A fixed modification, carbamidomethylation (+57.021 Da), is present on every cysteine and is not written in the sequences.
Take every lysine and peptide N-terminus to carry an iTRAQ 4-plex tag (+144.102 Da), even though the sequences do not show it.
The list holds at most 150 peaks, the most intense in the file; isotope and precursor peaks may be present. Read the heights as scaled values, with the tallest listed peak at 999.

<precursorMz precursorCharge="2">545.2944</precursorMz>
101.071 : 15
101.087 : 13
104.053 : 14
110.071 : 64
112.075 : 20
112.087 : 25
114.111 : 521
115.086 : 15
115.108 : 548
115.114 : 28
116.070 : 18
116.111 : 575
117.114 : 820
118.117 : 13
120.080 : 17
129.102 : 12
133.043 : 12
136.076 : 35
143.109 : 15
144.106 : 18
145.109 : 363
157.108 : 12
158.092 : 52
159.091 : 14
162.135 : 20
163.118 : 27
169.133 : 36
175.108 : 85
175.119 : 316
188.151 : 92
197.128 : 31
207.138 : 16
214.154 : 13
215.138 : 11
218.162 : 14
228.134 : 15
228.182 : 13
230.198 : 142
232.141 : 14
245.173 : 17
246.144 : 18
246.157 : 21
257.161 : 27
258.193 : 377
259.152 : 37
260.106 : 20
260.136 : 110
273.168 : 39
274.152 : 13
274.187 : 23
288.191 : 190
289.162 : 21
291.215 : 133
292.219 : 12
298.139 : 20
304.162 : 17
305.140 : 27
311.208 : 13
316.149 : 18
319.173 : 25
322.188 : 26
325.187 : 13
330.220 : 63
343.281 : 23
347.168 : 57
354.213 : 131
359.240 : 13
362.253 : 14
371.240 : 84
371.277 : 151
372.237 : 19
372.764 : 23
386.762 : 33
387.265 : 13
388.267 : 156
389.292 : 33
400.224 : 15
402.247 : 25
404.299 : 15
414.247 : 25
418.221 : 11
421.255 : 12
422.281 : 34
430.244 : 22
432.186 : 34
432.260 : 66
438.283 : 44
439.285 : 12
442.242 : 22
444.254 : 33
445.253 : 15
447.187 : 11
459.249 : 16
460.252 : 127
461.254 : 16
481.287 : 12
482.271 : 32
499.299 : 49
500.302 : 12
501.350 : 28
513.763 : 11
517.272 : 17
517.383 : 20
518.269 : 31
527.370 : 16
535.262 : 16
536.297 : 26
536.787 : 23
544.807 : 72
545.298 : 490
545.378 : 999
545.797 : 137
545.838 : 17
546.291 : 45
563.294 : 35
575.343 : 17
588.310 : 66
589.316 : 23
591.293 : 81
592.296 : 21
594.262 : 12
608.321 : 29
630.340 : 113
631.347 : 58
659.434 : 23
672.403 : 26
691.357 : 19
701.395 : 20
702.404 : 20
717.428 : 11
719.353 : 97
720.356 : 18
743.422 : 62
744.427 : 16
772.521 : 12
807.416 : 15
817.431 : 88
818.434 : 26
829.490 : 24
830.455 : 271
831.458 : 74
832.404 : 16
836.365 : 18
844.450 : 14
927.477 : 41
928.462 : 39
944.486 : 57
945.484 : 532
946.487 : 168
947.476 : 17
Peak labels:
| m/z | ion |
|---|---|
| 101.071 | Q immonium |
| 104.053 | M immonium |
| 112.087 | R-NH3 immonium |
| 114.111 | reporter ion |
| 115.108 | reporter ion |
| 115.114 | reporter ion |
| 116.111 | reporter ion |
| 117.114 | reporter ion |
| 118.117 | reporter ion isotope |
| 145.109 | whole tag |
| 157.108 | y1-H2O+ |
| 158.092 | y1-NH3+ |
| 175.119 | y1+ |
| 232.141 | a1+ |
| 257.161 | y2-NH3+ |
| 260.136 | b1+ |
| 274.187 | y2+ |
| 319.173 | a2+ |
| 325.187 | int(QPV) |
| 347.168 | b2+ |
| 354.213 | y3-NH3+ |
| 371.240 | y3+ |
| 432.260 | a3+ |
| 442.242 | b3-H2O+ |
| 460.252 | b3+ |
| 461.254 | b3+ isotope |
| 481.287 | y4-H2O+ |
| 482.271 | y4-NH3+ |
| 499.299 | y4+ |
| 500.302 | y4+ isotope |
| 536.787 | precursor-NH3++ |
| 545.298 | precursor++ |
| 545.797 | precursor++ isotope |
| 563.294 | a4+ |
| 591.293 | b4+ |
| 592.296 | b4+ isotope |
| 630.340 | y5+ |
| 631.347 | y5+ isotope |
| 691.357 | a5+ |
| 719.353 | b5+ |
| 720.356 | b5+ isotope |
| 743.422 | y6+ |
| 744.427 | y6+ isotope |
| 830.455 | y7+ |
| 831.458 | y7+ isotope |
Likeliest peptide: DSLMQPVR (near certain)
Modified residues: only the fixed ones; Molecular formula: C43[13C]3H80N13[15N]O14S; Mass error: -2.5 ppm; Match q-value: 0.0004; From protein: Vacuolar protein sorting-associated protein 4A (Vps4a, Q8VEJ9); Measured neutral mass: 1088.574 Da

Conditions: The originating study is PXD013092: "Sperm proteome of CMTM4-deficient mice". Organism: Mus musculus. Sample details: material: sperm; itraq mix: Cmtm4 knockout and wild type. The proteins had been digested by trypsin. Data were collected on Q Exactive.